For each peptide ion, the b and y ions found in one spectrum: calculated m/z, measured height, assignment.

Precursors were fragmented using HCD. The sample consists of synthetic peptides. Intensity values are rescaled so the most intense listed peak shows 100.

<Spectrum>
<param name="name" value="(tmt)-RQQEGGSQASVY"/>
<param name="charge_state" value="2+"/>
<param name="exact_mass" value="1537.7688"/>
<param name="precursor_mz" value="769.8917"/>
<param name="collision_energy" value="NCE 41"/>
<masses>182.081 281.150 386.271 443.241 486.757 514.330 550.786 586.305 629.820 642.388 679.355 771.431 828.453 885.474 972.506 1100.565 1171.602 1258.634</masses>
<heights>11 5 8 7 17 4 100 37 21 4 1 9 3 8 21 16 6 6</heights>
<ion>"y1" "y2" "b1" "b6(2+)" "b7(2+)" "b2" "b8(2+)" "b9(2+)" "b10(2+)" "b3" "b11(2+)" "b4" "b5" "b6" "b7" "b8" "b9" "b10"</ion>
</Spectrum>

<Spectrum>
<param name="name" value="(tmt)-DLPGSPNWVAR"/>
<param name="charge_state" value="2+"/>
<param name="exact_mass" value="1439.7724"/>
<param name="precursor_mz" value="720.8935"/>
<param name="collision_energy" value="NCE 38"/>
<masses>175.119 246.156 345.197 458.281 492.257 531.304 555.334 612.355 699.387 742.399 829.432 886.453 910.483 983.506 1096.590 1195.631 1266.668</masses>
<heights>26 5 100 39 2 4 3 5 23 9 2 7 21 48 34 3 3</heights>
<ion>"y1" "y2" "b1" "b2" "y9(2+)" "y4" "b3" "b4" "b5" "y6" "y7" "y8" "b7" "y9" "y10" "b9" "b10"</ion>
</Spectrum>

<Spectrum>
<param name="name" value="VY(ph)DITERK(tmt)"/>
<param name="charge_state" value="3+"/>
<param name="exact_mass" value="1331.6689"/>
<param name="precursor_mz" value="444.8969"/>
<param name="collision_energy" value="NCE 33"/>
<masses>266.692 331.213 343.105 376.276 381.737 438.279 458.132 495.793 617.308</masses>
<heights>4 2 5 5 10 22 5 39 100</heights>
<ion>"y2(2+)" "y3(2+)" "b2" "y1" "y4(2+)" "y5(2+)" "b3" "y6(2+)" "y7(2+)"</ion>
</Spectrum>

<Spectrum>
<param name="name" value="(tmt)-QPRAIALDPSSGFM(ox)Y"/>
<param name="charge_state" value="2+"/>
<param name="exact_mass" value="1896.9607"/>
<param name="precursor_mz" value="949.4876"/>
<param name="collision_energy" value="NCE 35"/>
<masses>182.081 329.117 358.229 490.316 547.830 596.356 611.383 639.872 682.420 683.388 711.899 785.433 795.504 804.323 866.541 979.625 1094.652</masses>
<heights>2 10 13 4 100 2 2 4 1 4 14 6 2 3 3 3 34</heights>
<ion>"y1" "y2" "b1" "b7(2+)" "b8(2+)" "b9(2+)" "b3" "b10(2+)" "b4" "b11(2+)" "b12(2+)" "b13(2+)" "b5" "y7" "b6" "b7" "b8"</ion>
</Spectrum>

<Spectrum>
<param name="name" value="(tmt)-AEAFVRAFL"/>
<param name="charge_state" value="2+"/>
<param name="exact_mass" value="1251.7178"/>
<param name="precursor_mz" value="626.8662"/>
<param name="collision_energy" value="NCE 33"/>
<masses>132.102 279.170 301.207 350.207 430.250 452.266 487.785 501.287 506.309 561.319 605.377 648.355 747.424 752.445 823.482 952.525</masses>
<heights>6 38 44 4 47 100 29 28 8 49 7 64 18 7 21 15</heights>
<ion>"y1" "y2" "b1" "y3" "b2" "b6(2+)" "b7(2+)" "b3" "y4" "b8(2+)" "y5" "b4" "b5" "y6" "y7" "y8"</ion>
</Spectrum>

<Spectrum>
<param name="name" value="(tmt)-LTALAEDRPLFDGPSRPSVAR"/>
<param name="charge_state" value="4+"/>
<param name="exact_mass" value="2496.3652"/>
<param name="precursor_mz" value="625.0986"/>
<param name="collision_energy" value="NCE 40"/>
<masses>175.119 246.156 265.158 343.209 343.254 345.224 432.257 435.251 444.302 463.762 515.339 518.955 521.275 529.309 550.319 557.297 594.810 628.423 651.352 655.388 657.028 699.460 699.878 718.390 719.047 728.922 775.092 777.929 786.435 814.946 828.503 906.988 926.517 943.530</masses>
<heights>22 2 2 1 10 1 4 2 9 100 19 6 2 32 7 5 4 16 4 3 2 10 15 1 3 3 2 2 31 8 7 1 3 7</heights>
<ion>"y1" "y2" "y5(2+)" "y6(2+)" "b1" "y3" "y4" "y8(2+)" "b2" "y9(2+)" "b3" "y14(3+)" "y10(2+)" "y5" "b8(2+)" "y15(3+)" "y11(2+)" "b4" "y12(2+)" "b10(2+)" "b16(3+)" "b5" "y13(2+)" "b18(3+)" "y20(3+)" "b11(2+)" "b20(3+)" "y14(2+)" "b12(2+)" "b13(2+)" "b6" "b15(2+)" "y9" "b7"</ion>
</Spectrum>

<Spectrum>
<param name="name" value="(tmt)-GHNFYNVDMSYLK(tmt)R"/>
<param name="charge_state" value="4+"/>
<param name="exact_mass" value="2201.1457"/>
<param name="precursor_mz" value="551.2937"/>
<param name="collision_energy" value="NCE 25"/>
<masses>175.119 212.629 269.650 343.185 424.251 424.716 448.282 481.738 506.604 513.802 531.272 538.294 555.627 571.315 588.785 593.641 620.850 677.871 685.362 759.403 832.937 848.425 889.958</masses>
<heights>5 4 64 92 23 22 3 31 3 25 8 14 3 55 13 2 39 100 7 85 11 3 1</heights>
<ion>"y1" "b2(2+)" "b3(2+)" "b4(2+)" "b2" "b5(2+)" "y5(2+)" "b6(2+)" "y10(3+)" "y6(2+)" "b7(2+)" "b3" "y11(3+)" "y7(2+)" "b8(2+)" "y12(3+)" "y8(2+)" "y9(2+)" "b4" "y10(2+)" "y11(2+)" "b5" "y12(2+)"</ion>
</Spectrum>

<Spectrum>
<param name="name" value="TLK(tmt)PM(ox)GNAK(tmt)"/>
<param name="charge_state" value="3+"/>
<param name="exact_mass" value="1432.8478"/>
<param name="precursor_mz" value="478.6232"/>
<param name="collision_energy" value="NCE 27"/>
<masses>215.139 286.702 335.228 376.276 383.210 408.746 431.736 437.257 447.313 494.278 529.797 561.356 572.397 610.365 618.377 765.413 862.465</masses>
<heights>3 4 2 7 2 3 100 2 8 2 2 3 52 8 14 4 5</heights>
<ion>"b2" "b3(2+)" "b4(2+)" "y1" "y5(2+)" "b5(2+)" "y6(2+)" "b6(2+)" "y2" "b7(2+)" "b8(2+)" "y3" "b3" "y7(2+)" "y4" "y5" "y6"</ion>
</Spectrum>

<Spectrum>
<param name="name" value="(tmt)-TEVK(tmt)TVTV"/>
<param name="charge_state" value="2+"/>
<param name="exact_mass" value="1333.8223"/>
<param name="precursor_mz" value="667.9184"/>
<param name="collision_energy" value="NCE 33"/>
<masses>219.134 331.218 458.797 460.260 509.321 558.855 609.379 776.508 875.576 1004.619</masses>
<heights>4 10 16 14 31 100 55 6 5 4</heights>
<ion>"y2" "b1" "b4(2+)" "b2" "b5(2+)" "b6(2+)" "b7(2+)" "y5" "y6" "y7"</ion>
</Spectrum>

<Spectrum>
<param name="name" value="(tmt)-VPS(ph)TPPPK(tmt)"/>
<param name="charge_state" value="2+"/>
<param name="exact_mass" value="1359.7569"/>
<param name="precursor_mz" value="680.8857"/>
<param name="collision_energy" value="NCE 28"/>
<masses>329.239 334.221 376.276 426.291 473.328 516.770 570.381 593.290 667.434 694.337 768.482 1032.533</masses>
<heights>100 8 5 2 7 2 14 1 45 3 8 5</heights>
<ion>"b1" "y4(2+)" "y1" "b2" "y2" "y7(2+)" "y3" "b3" "y4" "b4" "y5" "y7"</ion>
</Spectrum>

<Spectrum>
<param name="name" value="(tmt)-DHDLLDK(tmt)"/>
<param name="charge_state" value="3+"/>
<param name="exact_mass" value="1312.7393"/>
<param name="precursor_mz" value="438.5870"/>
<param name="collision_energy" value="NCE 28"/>
<masses>241.632 299.145 302.697 345.197 355.687 376.276 412.229 469.743 482.256 485.282 491.303 597.283 604.387 710.367 717.471 832.498</masses>
<heights>21 100 2 9 57 31 7 8 11 1 73 30 45 10 7 2</heights>
<ion>"b2(2+)" "b3(2+)" "y3(2+)" "b1" "b4(2+)" "y1" "b5(2+)" "b6(2+)" "b2" "y6(2+)" "y2" "b3" "y3" "b4" "y4" "y5"</ion>
</Spectrum>